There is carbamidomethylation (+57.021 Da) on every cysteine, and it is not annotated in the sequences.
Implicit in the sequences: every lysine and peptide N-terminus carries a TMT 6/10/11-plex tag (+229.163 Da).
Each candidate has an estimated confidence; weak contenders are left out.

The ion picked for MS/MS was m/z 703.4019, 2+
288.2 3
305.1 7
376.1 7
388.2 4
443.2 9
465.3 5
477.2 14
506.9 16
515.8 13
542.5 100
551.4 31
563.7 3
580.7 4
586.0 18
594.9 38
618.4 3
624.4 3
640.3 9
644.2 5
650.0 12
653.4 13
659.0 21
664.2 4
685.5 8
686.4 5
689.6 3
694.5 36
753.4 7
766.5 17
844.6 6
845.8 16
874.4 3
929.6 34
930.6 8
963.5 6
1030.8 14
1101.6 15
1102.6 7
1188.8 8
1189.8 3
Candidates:
* NVPILYTASQA (confidence 99%)
Chemical formula: C61[13C]4H105N14[15N]O19 | Calculated mass: 1404.7816 Da | Share of listed intensity explained: 40% | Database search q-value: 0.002 | Protein match: Catenin alpha-1 (CTNNA1, P35221) | Position in protein: 217-227 | Species: Homo sapiens | Neutral mass: 1404.789 Da | Specificity: one end was not made by the enzyme | Residues the ladder does not order: N1-V2, P3-I4, Q10-A11
Assignments: y3-NH3 = 288.2 | y3 = 305.1 | y4 = 376.1 | b2 = 443.2 | y5 = 477.2 | y6 = 640.3 | b4 = 653.4 | prec-H2O++ = 694.5 | y7 = 753.4 | b5 = 766.5 | b6 = 929.6 | b6 isotope = 930.6 | y9 = 963.5 | b7 = 1030.8 | b8 = 1101.6 | b8 isotope = 1102.6 | b9 = 1188.8 | b9 isotope = 1189.8

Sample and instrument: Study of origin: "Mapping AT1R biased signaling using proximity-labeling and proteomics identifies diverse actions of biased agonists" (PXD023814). The sample analysed here came from Homo sapiens. Sample conditions: material: cells (streptavidin-enriched proximity-labeled proteins); genotype: doxycycline-inducible AT1R-APEX overexpression; extract: biotin-streptavidin enrichment; method: TMT multiplexed labeling, Orbitrap. Digestion protease: trypsin. Dissociation method: CID. Fragment masses are of low resolution, good to about 0.5 m/z.